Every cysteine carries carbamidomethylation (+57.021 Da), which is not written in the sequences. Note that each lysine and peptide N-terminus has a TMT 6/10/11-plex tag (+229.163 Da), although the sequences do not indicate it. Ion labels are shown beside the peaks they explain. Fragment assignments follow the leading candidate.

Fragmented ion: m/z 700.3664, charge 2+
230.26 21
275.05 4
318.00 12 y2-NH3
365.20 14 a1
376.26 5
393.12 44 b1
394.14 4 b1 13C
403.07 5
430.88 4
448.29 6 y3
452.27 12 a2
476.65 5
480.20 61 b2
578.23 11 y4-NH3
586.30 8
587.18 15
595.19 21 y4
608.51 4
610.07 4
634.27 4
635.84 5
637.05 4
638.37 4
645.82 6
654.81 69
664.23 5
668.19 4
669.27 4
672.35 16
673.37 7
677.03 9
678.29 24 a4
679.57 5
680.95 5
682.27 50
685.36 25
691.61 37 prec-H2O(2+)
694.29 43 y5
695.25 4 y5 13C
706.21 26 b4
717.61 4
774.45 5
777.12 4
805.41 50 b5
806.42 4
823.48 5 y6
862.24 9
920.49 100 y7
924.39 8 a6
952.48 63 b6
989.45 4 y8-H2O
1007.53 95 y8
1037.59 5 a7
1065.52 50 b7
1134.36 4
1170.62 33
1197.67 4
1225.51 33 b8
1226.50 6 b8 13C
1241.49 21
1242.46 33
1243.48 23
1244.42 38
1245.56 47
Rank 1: YSPEVFICR
Estimated confidence: confident
Modifications: only the fixed ones | Calculated mass: 1398.7169 Da | Precursor error: +1.0 ppm | From protein: eIF-2-alpha kinase activator GCN1 (GCN1, P33892) | Protein positions: 1070-1078 | Residues the ladder does not order: none

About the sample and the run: The specimen is from Saccharomyces cerevisiae. Recorded for this sample: run type: fraction series; method: TMT 2-plex, multinotch SPS-MS3, Orbitrap Fusion; fraction: fraction 18. Expect fragment mass errors of up to 0.5 m/z.